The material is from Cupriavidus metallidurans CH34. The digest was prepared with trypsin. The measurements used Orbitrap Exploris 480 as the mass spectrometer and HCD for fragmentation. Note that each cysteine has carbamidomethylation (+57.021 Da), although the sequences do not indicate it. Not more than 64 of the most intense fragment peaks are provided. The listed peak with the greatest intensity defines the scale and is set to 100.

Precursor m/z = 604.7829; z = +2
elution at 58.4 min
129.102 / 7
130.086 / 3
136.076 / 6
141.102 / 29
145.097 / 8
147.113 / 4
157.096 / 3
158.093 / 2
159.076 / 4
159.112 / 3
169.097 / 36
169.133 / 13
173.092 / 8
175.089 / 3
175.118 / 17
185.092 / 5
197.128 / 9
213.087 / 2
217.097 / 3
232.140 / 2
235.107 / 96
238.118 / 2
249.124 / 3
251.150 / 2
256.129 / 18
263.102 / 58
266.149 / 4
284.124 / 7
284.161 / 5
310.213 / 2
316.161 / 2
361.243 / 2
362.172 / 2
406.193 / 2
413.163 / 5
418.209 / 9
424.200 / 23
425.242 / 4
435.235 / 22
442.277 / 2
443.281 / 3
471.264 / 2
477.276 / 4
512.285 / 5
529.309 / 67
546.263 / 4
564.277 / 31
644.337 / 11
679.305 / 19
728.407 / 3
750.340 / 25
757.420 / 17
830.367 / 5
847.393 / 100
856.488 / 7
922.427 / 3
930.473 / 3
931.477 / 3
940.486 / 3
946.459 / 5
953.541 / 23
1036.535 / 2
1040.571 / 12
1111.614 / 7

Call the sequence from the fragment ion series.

At charge 2+, a precursor m/z of 604.7829 gives a neutral mass of 1207.551 Da.

The y-ion series, read from the C-terminus, with a start of 19.018 (water plus a proton):
y1 175.118: +156.100 = R
y3 435.235: +260.117 = a gap (could be L/I + M(+15.99), or P + Y, in either order)
y4 564.277: +129.042 = E
y5 679.305: +115.028 = D
y6 750.340: +71.035 = A
y7 847.393: +97.053 = P
y8 946.459: +99.066 = V
From the last y ion up to MH+: 262.10 = a gap (could be D + F, or M + M, in either order)

b ladder (N-terminus first), start = proton (1.007):
b2 263.102: +262.095 = a gap (could be D + F, or M + M, in either order)
b3 362.172: +99.070 = V

The steps fix <gap 262.095>VPADE<gap 260.117>R, where a mass stands for residues that they leave open.

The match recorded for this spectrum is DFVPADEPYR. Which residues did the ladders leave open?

DF weighs 262.095, for the gap of 262.095.
PY weighs 260.116, for the gap of 260.117.
Whole peptide: calculated 1207.551 Da, measured 1207.551.

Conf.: very strong
Fragment assignments:
136.076: imm. Y
141.102: PA-CO internal
158.093: y1-NH3
169.097: PA internal
169.133: VP-CO internal
175.118: y1
197.128: VP internal
235.107: a2
263.102: b2
284.124: PAD internal
362.172: b3
413.163: PADE internal
418.209: y3-NH3
424.200: y7++
435.235: y3
546.263: y4-H2O
564.277: y4
679.305: y5
750.340: y6
830.367: y7-NH3
847.393: y7
946.459: y8